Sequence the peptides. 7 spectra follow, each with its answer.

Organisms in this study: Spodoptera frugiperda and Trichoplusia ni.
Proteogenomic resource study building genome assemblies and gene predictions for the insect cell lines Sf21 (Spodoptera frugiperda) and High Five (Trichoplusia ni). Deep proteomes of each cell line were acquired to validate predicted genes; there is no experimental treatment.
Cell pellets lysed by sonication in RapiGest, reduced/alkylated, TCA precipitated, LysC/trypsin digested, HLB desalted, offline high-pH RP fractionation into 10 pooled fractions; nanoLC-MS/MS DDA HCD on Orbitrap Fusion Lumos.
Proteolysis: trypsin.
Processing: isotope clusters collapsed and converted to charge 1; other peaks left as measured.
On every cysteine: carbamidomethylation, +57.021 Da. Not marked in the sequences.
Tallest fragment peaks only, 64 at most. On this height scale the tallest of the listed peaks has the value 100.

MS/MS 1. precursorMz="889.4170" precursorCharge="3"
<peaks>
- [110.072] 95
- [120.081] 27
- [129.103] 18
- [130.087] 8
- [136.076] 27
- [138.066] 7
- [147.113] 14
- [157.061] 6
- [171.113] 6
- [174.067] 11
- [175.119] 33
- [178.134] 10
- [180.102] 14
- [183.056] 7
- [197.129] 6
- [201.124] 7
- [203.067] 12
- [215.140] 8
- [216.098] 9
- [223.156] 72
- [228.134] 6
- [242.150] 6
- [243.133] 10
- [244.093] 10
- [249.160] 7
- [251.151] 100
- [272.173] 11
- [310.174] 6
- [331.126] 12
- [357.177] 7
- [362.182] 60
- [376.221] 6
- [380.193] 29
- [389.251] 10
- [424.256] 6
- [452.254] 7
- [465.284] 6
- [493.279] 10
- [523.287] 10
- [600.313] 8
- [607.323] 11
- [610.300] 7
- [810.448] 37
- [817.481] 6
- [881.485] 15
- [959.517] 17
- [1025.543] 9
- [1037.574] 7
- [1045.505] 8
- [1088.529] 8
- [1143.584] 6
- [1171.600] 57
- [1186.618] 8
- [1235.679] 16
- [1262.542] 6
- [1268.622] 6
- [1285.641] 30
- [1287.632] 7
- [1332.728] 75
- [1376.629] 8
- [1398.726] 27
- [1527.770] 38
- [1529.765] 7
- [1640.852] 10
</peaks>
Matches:
1. SDQFDFYNTSEPPTGVAPLSHSAAK - 0.90
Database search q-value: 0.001
What each peak is:
<peaks>
- [110.072] 95 (immonium H)
- [120.081] 27 (immonium F)
- [129.103] 18 (y1-H2O)
- [130.087] 8 (y1-NH3)
- [136.076] 27 (immonium Y)
- [138.066] 7 (unknown)
- [147.113] 14 (y1)
- [157.061] 6 (unknown)
- [171.113] 6 (unknown)
- [174.067] 11 (unknown)
- [175.119] 33 (unknown)
- [178.134] 10 (unknown)
- [180.102] 14 (y4-NH3 2+)
- [183.056] 7 (unknown)
- [197.129] 6 (unknown)
- [201.124] 7 (y2-NH3)
- [203.067] 12 (b2)
- [215.140] 8 (unknown)
- [216.098] 9 (unknown)
- [223.156] 72 (unknown)
- [228.134] 6 (internal-GVA)
- [242.150] 6 (unknown)
- [243.133] 10 (unknown)
- [244.093] 10 (unknown)
- [249.160] 7 (unknown)
- [251.151] 100 (unknown)
- [272.173] 11 (unknown)
- [310.174] 6 (unknown)
- [331.126] 12 (b3)
- [357.177] 7 (unknown)
- [362.182] 60 (unknown)
- [376.221] 6 (y4)
- [380.193] 29 (unknown)
- [389.251] 10 (unknown)
- [424.256] 6 (unknown)
- [452.254] 7 (internal-PPTGV)
- [465.284] 6 (unknown)
- [493.279] 10 (unknown)
- [523.287] 10 (internal-PPTGVA)
- [600.313] 8 (y6)
- [607.323] 11 (unknown)
- [610.300] 7 (unknown)
- [810.448] 37 (y8)
- [817.481] 6 (unknown)
- [881.485] 15 (y9)
- [959.517] 17 (unknown)
- [1025.543] 9 (unknown)
- [1037.574] 7 (y11)
- [1045.505] 8 (unknown)
- [1088.529] 8 (unknown)
- [1143.584] 6 (unknown)
- [1171.600] 57 (unknown)
- [1186.618] 8 (unknown)
- [1235.679] 16 (y13)
- [1262.542] 6 (unknown)
- [1268.622] 6 (unknown)
- [1285.641] 30 (unknown)
- [1287.632] 7 (unknown)
- [1332.728] 75 (y14)
- [1376.629] 8 (unknown)
- [1398.726] 27 (unknown)
- [1527.770] 38 (unknown)
- [1529.765] 7 (unknown)
- [1640.852] 10 (unknown)
</peaks>

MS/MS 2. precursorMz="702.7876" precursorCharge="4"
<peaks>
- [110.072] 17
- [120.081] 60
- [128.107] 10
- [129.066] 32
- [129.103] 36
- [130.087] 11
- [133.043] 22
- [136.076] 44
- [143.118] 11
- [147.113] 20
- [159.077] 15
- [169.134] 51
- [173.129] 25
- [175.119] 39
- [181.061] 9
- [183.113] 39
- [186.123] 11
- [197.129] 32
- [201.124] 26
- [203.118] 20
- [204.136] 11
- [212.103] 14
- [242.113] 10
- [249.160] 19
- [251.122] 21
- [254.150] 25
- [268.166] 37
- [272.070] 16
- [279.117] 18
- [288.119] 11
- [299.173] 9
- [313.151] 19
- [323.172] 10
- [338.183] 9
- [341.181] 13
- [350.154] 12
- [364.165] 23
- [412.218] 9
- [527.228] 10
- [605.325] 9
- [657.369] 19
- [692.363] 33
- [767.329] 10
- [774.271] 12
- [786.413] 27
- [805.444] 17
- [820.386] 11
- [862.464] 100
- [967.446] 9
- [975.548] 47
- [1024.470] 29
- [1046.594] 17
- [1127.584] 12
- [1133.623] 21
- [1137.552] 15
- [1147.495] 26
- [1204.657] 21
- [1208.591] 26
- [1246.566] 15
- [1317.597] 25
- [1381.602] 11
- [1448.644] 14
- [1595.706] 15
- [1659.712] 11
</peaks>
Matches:
1. ECTGEQCGAGVFMAVM(+15.99)EDRHYCGK - 0.85
2. ECTGEQCGAGVFM(+15.99)AVMEDRHYCGK - 0.05
Positional isomers that this scan does not fully resolve.
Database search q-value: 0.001
What each peak is (first sequence):
<peaks>
- [110.072] 17 (immonium H)
- [120.081] 60 (immonium F)
- [128.107] 10 (unknown)
- [129.066] 32 (unknown)
- [129.103] 36 (y1-H2O)
- [130.087] 11 (y1-NH3)
- [133.043] 22 (immonium C(cam))
- [136.076] 44 (immonium Y)
- [143.118] 11 (unknown)
- [147.113] 20 (y1)
- [159.077] 15 (unknown)
- [169.134] 51 (unknown)
- [173.129] 25 (unknown)
- [175.119] 39 (unknown)
- [181.061] 9 (unknown)
- [183.113] 39 (unknown)
- [186.123] 11 (y2-H2O)
- [197.129] 32 (unknown)
- [201.124] 26 (unknown)
- [203.118] 20 (unknown)
- [204.136] 11 (y2)
- [212.103] 14 (unknown)
- [242.113] 10 (unknown)
- [249.160] 19 (unknown)
- [251.122] 21 (unknown)
- [254.150] 25 (unknown)
- [268.166] 37 (unknown)
- [272.070] 16 (b2-H2O)
- [279.117] 18 (unknown)
- [288.119] 11 (unknown)
- [299.173] 9 (unknown)
- [313.151] 19 (unknown)
- [323.172] 10 (unknown)
- [338.183] 9 (unknown)
- [341.181] 13 (unknown)
- [350.154] 12 (unknown)
- [364.165] 23 (y3)
- [412.218] 9 (unknown)
- [527.228] 10 (y4)
- [605.325] 9 (unknown)
- [657.369] 19 (unknown)
- [692.363] 33 (unknown)
- [767.329] 10 (unknown)
- [774.271] 12 (unknown)
- [786.413] 27 (unknown)
- [805.444] 17 (unknown)
- [820.386] 11 (y6)
- [862.464] 100 (unknown)
- [967.446] 9 (unknown)
- [975.548] 47 (unknown)
- [1024.470] 29 (unknown)
- [1046.594] 17 (unknown)
- [1127.584] 12 (unknown)
- [1133.623] 21 (unknown)
- [1137.552] 15 (unknown)
- [1147.495] 26 (y9-CH4SO)
- [1204.657] 21 (unknown)
- [1208.591] 26 (unknown)
- [1246.566] 15 (y10-CH4SO)
- [1317.597] 25 (y11-CH4SO)
- [1381.602] 11 (y11)
- [1448.644] 14 (y12-CH4SO)
- [1595.706] 15 (y13-CH4SO)
- [1659.712] 11 (y13)
</peaks>

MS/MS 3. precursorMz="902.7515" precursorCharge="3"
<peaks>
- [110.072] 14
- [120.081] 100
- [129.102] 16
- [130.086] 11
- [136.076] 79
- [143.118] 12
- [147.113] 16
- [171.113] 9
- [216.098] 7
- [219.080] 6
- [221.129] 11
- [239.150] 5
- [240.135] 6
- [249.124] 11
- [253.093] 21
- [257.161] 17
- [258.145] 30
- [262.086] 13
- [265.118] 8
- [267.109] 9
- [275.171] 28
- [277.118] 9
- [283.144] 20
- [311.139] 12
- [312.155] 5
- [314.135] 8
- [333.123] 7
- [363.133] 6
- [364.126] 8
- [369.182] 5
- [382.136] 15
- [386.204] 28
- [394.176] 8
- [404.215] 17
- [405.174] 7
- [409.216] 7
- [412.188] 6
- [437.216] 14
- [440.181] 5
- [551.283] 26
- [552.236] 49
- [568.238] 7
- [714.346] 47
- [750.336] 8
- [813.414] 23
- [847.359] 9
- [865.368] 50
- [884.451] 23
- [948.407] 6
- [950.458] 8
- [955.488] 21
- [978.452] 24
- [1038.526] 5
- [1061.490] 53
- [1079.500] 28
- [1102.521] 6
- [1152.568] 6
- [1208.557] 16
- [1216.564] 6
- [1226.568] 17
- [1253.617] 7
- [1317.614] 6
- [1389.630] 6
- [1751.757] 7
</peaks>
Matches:
1. AVEHDPTDITFYTNM(+15.99)AAVYFEQK - 0.99
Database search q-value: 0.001
What each peak is:
<peaks>
- [110.072] 14 (immonium H)
- [120.081] 100 (immonium F)
- [129.102] 16 (y1-H2O)
- [130.086] 11 (y1-NH3)
- [136.076] 79 (immonium Y)
- [143.118] 12 (a2)
- [147.113] 16 (y1)
- [171.113] 9 (b2)
- [216.098] 7 (internal-TN)
- [219.080] 6 (internal-M(+15.99)A)
- [221.129] 11 (internal-TF-CO)
- [239.150] 5 (unknown)
- [240.135] 6 (unknown)
- [249.124] 11 (internal-TF)
- [253.093] 21 (internal-HD)
- [257.161] 17 (y2-H2O)
- [258.145] 30 (y2-NH3)
- [262.086] 13 (internal-NM(+15.99))
- [265.118] 8 (internal-YT)
- [267.109] 9 (internal-EH)
- [275.171] 28 (y2)
- [277.118] 9 (internal-FE)
- [283.144] 20 (internal-FY-CO)
- [311.139] 12 (internal-FY)
- [312.155] 5 (unknown)
- [314.135] 8 (internal-DPT)
- [333.123] 7 (internal-NM(+15.99)A)
- [363.133] 6 (internal-TNM(+15.99))
- [364.126] 8 (internal-EHD-H2O)
- [369.182] 5 (unknown)
- [382.136] 15 (internal-EHD)
- [386.204] 28 (y3-H2O)
- [394.176] 8 (internal-TFY-H2O)
- [404.215] 17 (y3)
- [405.174] 7 (internal-FEQ)
- [409.216] 7 (unknown)
- [412.188] 6 (internal-TFY)
- [437.216] 14 (b4)
- [440.181] 5 (internal-YFE)
- [551.283] 26 (y4)
- [552.236] 49 (b5)
- [568.238] 7 (internal-YFEQ)
- [714.346] 47 (y5)
- [750.336] 8 (b7)
- [813.414] 23 (y6)
- [847.359] 9 (b8-H2O)
- [865.368] 50 (b8)
- [884.451] 23 (y7)
- [948.407] 6 (unknown)
- [950.458] 8 (a9)
- [955.488] 21 (y8)
- [978.452] 24 (b9)
- [1038.526] 5 (y9-CH4SO)
- [1061.490] 53 (b10-H2O)
- [1079.500] 28 (b10)
- [1102.521] 6 (y9)
- [1152.568] 6 (y10-CH4SO)
- [1208.557] 16 (b11-H2O)
- [1216.564] 6 (y10)
- [1226.568] 17 (b11)
- [1253.617] 7 (y11-CH4SO)
- [1317.614] 6 (y11)
- [1389.630] 6 (b12)
- [1751.757] 7 (b15)
</peaks>

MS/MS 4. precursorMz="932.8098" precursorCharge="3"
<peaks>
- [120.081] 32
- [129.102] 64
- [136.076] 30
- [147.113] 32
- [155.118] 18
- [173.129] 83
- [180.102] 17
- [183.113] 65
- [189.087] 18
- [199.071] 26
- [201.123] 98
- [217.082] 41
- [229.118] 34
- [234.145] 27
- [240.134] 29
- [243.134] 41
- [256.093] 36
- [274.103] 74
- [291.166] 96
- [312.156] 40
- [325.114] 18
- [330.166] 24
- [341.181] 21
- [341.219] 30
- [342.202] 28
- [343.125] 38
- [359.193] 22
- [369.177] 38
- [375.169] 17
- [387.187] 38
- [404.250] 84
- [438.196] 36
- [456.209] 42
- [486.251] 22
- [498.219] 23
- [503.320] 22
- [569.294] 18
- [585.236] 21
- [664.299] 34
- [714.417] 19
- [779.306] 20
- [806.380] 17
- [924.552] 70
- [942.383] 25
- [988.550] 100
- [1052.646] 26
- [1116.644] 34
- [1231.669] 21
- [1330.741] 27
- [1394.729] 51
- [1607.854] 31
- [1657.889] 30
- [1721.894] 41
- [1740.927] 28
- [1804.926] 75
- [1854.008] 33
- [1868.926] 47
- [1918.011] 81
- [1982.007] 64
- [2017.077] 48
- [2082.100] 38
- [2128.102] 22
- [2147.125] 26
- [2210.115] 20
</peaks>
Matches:
1. LSEGSLEVIM(+15.99)NGGVYDKPIM(+15.99)QVLGSK - 0.99
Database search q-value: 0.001
What each peak is:
<peaks>
- [120.081] 32 (unknown)
- [129.102] 64 (y1-H2O)
- [136.076] 30 (immonium Y)
- [147.113] 32 (y1)
- [155.118] 18 (unknown)
- [173.129] 83 (a2)
- [180.102] 17 (unknown)
- [183.113] 65 (b2-H2O)
- [189.087] 18 (internal-SE-CO)
- [199.071] 26 (internal-SE-H2O)
- [201.123] 98 (b2)
- [217.082] 41 (internal-SE)
- [229.118] 34 (internal-EV)
- [234.145] 27 (y2)
- [240.134] 29 (unknown)
- [243.134] 41 (internal-LE)
- [256.093] 36 (internal-SEG-H2O)
- [274.103] 74 (internal-SEG)
- [291.166] 96 (y3)
- [312.156] 40 (b3-H2O)
- [325.114] 18 (unknown)
- [330.166] 24 (b3)
- [341.181] 21 (internal-DKP)
- [341.219] 30 (internal-QVL)
- [342.202] 28 (internal-LEV)
- [343.125] 38 (unknown)
- [359.193] 22 (a4)
- [369.177] 38 (b4-H2O)
- [375.169] 17 (internal-IM(+15.99)N)
- [387.187] 38 (b4)
- [404.250] 84 (y4)
- [438.196] 36 (unknown)
- [456.209] 42 (b5-H2O)
- [486.251] 22 (unknown)
- [498.219] 23 (unknown)
- [503.320] 22 (y5)
- [569.294] 18 (b6-H2O)
- [585.236] 21 (unknown)
- [664.299] 34 (unknown)
- [714.417] 19 (y7-CH4SO)
- [779.306] 20 (unknown)
- [806.380] 17 (unknown)
- [924.552] 70 (y9-CH4SO)
- [942.383] 25 (unknown)
- [988.550] 100 (y9)
- [1052.646] 26 (y10-CH4SO)
- [1116.644] 34 (y10)
- [1231.669] 21 (y11)
- [1330.741] 27 (y12-CH4SO)
- [1394.729] 51 (y12)
- [1607.854] 31 (y15)
- [1657.889] 30 (y16-CH4SO)
- [1721.894] 41 (y16)
- [1740.927] 28 (unknown)
- [1804.926] 75 (y17-CH4SO)
- [1854.008] 33 (unknown)
- [1868.926] 47 (y17)
- [1918.011] 81 (y18-CH4SO)
- [1982.007] 64 (y18)
- [2017.077] 48 (y19-CH4SO)
- [2082.100] 38 (unknown)
- [2128.102] 22 (unknown)
- [2147.125] 26 (unknown)
- [2210.115] 20 (y20)
</peaks>

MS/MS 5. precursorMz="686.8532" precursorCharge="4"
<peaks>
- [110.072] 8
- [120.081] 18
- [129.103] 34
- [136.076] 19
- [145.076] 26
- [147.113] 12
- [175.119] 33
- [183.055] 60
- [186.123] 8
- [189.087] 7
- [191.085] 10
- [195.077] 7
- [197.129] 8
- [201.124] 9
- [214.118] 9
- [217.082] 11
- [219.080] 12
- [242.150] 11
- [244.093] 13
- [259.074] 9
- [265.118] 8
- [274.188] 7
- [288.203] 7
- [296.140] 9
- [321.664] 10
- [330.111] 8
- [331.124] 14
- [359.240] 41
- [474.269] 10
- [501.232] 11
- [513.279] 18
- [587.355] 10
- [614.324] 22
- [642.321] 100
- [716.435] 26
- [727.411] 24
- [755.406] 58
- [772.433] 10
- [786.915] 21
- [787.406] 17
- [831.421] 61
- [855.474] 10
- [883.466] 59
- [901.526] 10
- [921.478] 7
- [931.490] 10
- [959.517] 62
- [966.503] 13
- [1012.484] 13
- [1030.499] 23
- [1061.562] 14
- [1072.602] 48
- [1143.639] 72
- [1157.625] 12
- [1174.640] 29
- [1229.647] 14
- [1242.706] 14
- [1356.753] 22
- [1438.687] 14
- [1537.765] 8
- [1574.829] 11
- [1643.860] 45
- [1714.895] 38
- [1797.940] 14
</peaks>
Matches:
1. LRNEELQM(+15.99)AASENVALKDELDALR - 0.99
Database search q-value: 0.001
What each peak is:
<peaks>
- [110.072] 8 (unknown)
- [120.081] 18 (unknown)
- [129.103] 34 (unknown)
- [136.076] 19 (unknown)
- [145.076] 26 (unknown)
- [147.113] 12 (unknown)
- [175.119] 33 (y1)
- [183.055] 60 (unknown)
- [186.123] 8 (internal-NV-CO)
- [189.087] 7 (internal-SE-CO)
- [191.085] 10 (internal-M(+15.99)A-CO)
- [195.077] 7 (unknown)
- [197.129] 8 (unknown)
- [201.124] 9 (unknown)
- [214.118] 9 (internal-NV)
- [217.082] 11 (internal-SE)
- [219.080] 12 (internal-M(+15.99)A)
- [242.150] 11 (internal-LQ)
- [244.093] 13 (internal-NE)
- [259.074] 9 (unknown)
- [265.118] 8 (unknown)
- [274.188] 7 (unknown)
- [288.203] 7 (y2)
- [296.140] 9 (unknown)
- [321.664] 10 (b5 2+)
- [330.111] 8 (unknown)
- [331.124] 14 (internal-SEN)
- [359.240] 41 (y3)
- [474.269] 10 (y4)
- [501.232] 11 (unknown)
- [513.279] 18 (b4)
- [587.355] 10 (y5)
- [614.324] 22 (a5)
- [642.321] 100 (b5)
- [716.435] 26 (unknown)
- [727.411] 24 (a6)
- [755.406] 58 (b6)
- [772.433] 10 (unknown)
- [786.915] 21 (y14 2+)
- [787.406] 17 (unknown)
- [831.421] 61 (y7)
- [855.474] 10 (a7)
- [883.466] 59 (b7)
- [901.526] 10 (unknown)
- [921.478] 7 (unknown)
- [931.490] 10 (unknown)
- [959.517] 62 (y8)
- [966.503] 13 (b8-CH4SO)
- [1012.484] 13 (b8-H2O)
- [1030.499] 23 (b8)
- [1061.562] 14 (unknown)
- [1072.602] 48 (y9)
- [1143.639] 72 (y10)
- [1157.625] 12 (unknown)
- [1174.640] 29 (unknown)
- [1229.647] 14 (unknown)
- [1242.706] 14 (y11)
- [1356.753] 22 (y12)
- [1438.687] 14 (b13-CH4SO)
- [1537.765] 8 (b14-CH4SO)
- [1574.829] 11 (unknown)
- [1643.860] 45 (y15)
- [1714.895] 38 (y16)
- [1797.940] 14 (y17-CH4SO)
</peaks>

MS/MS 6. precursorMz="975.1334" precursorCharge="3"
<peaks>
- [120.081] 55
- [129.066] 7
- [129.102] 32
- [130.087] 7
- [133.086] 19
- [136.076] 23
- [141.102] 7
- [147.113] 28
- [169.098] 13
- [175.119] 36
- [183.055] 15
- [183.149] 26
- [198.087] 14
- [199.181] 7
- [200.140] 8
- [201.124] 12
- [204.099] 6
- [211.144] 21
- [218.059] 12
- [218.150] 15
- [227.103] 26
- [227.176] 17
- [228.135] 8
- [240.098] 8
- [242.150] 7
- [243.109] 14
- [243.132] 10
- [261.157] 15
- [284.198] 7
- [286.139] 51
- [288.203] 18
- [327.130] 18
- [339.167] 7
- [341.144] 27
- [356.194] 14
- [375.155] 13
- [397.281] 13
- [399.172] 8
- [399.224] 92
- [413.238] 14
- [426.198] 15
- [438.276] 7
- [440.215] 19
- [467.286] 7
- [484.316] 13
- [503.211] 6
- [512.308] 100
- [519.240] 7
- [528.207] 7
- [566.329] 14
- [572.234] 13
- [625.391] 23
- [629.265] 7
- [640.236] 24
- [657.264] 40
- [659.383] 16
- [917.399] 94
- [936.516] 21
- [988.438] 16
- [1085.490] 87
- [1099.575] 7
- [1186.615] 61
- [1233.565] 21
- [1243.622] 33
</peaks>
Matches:
1. GCPENVPLLNQLEQVFPAPWDEENK - 0.90
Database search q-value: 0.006
What each peak is:
<peaks>
- [120.081] 55 (immonium F)
- [129.066] 7 (unknown)
- [129.102] 32 (y1-H2O)
- [130.087] 7 (y1-NH3)
- [133.086] 19 (unknown)
- [136.076] 23 (unknown)
- [141.102] 7 (unknown)
- [147.113] 28 (y1)
- [169.098] 13 (unknown)
- [175.119] 36 (unknown)
- [183.055] 15 (unknown)
- [183.149] 26 (unknown)
- [198.087] 14 (unknown)
- [199.181] 7 (unknown)
- [200.140] 8 (unknown)
- [201.124] 12 (unknown)
- [204.099] 6 (unknown)
- [211.144] 21 (unknown)
- [218.059] 12 (b2)
- [218.150] 15 (unknown)
- [227.103] 26 (unknown)
- [227.176] 17 (unknown)
- [228.135] 8 (unknown)
- [240.098] 8 (unknown)
- [242.150] 7 (unknown)
- [243.109] 14 (unknown)
- [243.132] 10 (unknown)
- [261.157] 15 (y2)
- [284.198] 7 (unknown)
- [286.139] 51 (unknown)
- [288.203] 18 (unknown)
- [327.130] 18 (unknown)
- [339.167] 7 (unknown)
- [341.144] 27 (internal-PEN)
- [356.194] 14 (internal-LNQ)
- [375.155] 13 (unknown)
- [397.281] 13 (unknown)
- [399.172] 8 (unknown)
- [399.224] 92 (unknown)
- [413.238] 14 (unknown)
- [426.198] 15 (unknown)
- [438.276] 7 (unknown)
- [440.215] 19 (internal-PENV)
- [467.286] 7 (unknown)
- [484.316] 13 (unknown)
- [503.211] 6 (unknown)
- [512.308] 100 (unknown)
- [519.240] 7 (y4)
- [528.207] 7 (internal-PWDE)
- [566.329] 14 (internal-PLLNQ)
- [572.234] 13 (unknown)
- [625.391] 23 (unknown)
- [629.265] 7 (unknown)
- [640.236] 24 (b6-NH3)
- [657.264] 40 (b6)
- [659.383] 16 (unknown)
- [917.399] 94 (y7)
- [936.516] 21 (unknown)
- [988.438] 16 (y8)
- [1085.490] 87 (y9)
- [1099.575] 7 (unknown)
- [1186.615] 61 (unknown)
- [1233.565] 21 (unknown)
- [1243.622] 33 (unknown)
</peaks>

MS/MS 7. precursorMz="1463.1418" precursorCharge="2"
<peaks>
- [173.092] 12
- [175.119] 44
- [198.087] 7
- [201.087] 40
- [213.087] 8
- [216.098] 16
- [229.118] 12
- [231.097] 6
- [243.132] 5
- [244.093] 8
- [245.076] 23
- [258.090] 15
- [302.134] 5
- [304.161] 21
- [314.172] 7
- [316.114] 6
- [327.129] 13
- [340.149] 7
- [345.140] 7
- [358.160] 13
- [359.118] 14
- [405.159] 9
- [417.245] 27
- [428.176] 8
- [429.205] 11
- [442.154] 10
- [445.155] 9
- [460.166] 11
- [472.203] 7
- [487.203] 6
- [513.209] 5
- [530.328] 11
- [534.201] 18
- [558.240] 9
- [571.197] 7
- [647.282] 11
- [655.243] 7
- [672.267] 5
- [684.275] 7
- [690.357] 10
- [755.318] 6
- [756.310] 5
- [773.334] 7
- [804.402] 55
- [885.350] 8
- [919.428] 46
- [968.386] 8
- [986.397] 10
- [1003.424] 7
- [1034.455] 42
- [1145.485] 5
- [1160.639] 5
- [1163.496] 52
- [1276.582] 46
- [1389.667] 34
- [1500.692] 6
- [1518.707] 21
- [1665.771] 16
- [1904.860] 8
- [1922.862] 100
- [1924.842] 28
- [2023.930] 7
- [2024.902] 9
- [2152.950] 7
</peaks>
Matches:
1. AEIDENTETPCFELLEDDNCILER - 0.99
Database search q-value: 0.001
What each peak is:
<peaks>
- [173.092] 12 (a2)
- [175.119] 44 (y1)
- [198.087] 7 (internal-NT-H2O)
- [201.087] 40 (b2)
- [213.087] 8 (internal-TE-H2O)
- [216.098] 16 (internal-NT)
- [229.118] 12 (internal-ID)
- [231.097] 6 (internal-TE)
- [243.132] 5 (internal-EI)
- [244.093] 8 (internal-EN)
- [245.076] 23 (internal-DE)
- [258.090] 15 (internal-PC)
- [302.134] 5 (unknown)
- [304.161] 21 (y2)
- [314.172] 7 (b3)
- [316.114] 6 (unknown)
- [327.129] 13 (internal-ENT-H2O)
- [340.149] 7 (internal-EID-H2O)
- [345.140] 7 (internal-ENT)
- [358.160] 13 (internal-EID)
- [359.118] 14 (internal-DEN)
- [405.159] 9 (internal-PCF)
- [417.245] 27 (y3)
- [428.176] 8 (unknown)
- [429.205] 11 (unknown)
- [442.154] 10 (unknown)
- [445.155] 9 (unknown)
- [460.166] 11 (internal-DENT)
- [472.203] 7 (internal-IDEN)
- [487.203] 6 (internal-EIDE)
- [513.209] 5 (unknown)
- [530.328] 11 (y4)
- [534.201] 18 (internal-PCFE)
- [558.240] 9 (b5)
- [571.197] 7 (unknown)
- [647.282] 11 (internal-PCFEL)
- [655.243] 7 (unknown)
- [672.267] 5 (unknown)
- [684.275] 7 (unknown)
- [690.357] 10 (y5)
- [755.318] 6 (b7-H2O)
- [756.310] 5 (b7-NH3)
- [773.334] 7 (b7)
- [804.402] 55 (y6)
- [885.350] 8 (b8-NH3)
- [919.428] 46 (y7)
- [968.386] 8 (unknown)
- [986.397] 10 (b9-NH3)
- [1003.424] 7 (b9)
- [1034.455] 42 (y8)
- [1145.485] 5 (y9-H2O)
- [1160.639] 5 (unknown)
- [1163.496] 52 (y9)
- [1276.582] 46 (y10)
- [1389.667] 34 (y11)
- [1500.692] 6 (y12-H2O)
- [1518.707] 21 (y12)
- [1665.771] 16 (y13)
- [1904.860] 8 (y15-H2O)
- [1922.862] 100 (y15)
- [1924.842] 28 (unknown)
- [2023.930] 7 (unknown)
- [2024.902] 9 (unknown)
- [2152.950] 7 (y17)
</peaks>